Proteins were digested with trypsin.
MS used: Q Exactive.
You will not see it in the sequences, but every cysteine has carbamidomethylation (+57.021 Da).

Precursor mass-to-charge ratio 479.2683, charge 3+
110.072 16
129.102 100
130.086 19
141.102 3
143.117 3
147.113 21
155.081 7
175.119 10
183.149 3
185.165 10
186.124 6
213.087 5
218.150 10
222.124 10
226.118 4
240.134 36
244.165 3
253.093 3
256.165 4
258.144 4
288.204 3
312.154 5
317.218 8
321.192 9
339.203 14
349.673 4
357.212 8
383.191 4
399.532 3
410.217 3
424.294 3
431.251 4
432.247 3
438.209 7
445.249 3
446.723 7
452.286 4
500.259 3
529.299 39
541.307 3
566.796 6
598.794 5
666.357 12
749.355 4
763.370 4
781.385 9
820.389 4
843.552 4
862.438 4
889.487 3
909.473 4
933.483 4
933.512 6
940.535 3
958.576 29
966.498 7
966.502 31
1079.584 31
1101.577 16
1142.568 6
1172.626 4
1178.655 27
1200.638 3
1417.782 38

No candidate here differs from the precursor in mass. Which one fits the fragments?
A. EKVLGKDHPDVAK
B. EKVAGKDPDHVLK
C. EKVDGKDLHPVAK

EKVLGKDHPDVAK, candidate A.

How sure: 0.99
Ion assignments: {"Imm-H": 110.07, "y1-H2O": 129.10, "y1-NH3": 130.09, "y1": 147.11, "int GK": 186.12, "int PD": 213.09, "y2": 218.15, "b2-H2O": 240.13, "int DH": 253.09, "b2": 258.14, "int PDV": 312.15, "y3": 317.22, "b3-H2O": 339.20, "b3": 357.21, "int PDVA": 383.19, "y4": 432.25, "int GKDH": 438.21, "b8-H2O++": 445.25, "b4-H2O": 452.29, "y5": 529.30, "y6": 666.36, "y7-H2O": 763.37, "y7": 781.39, "b8-H2O": 889.49, "y8": 909.47, "y9": 966.50, "y10": 1079.58, "b10-H2O": 1101.58, "y11": 1178.66, "b11-H2O": 1200.64}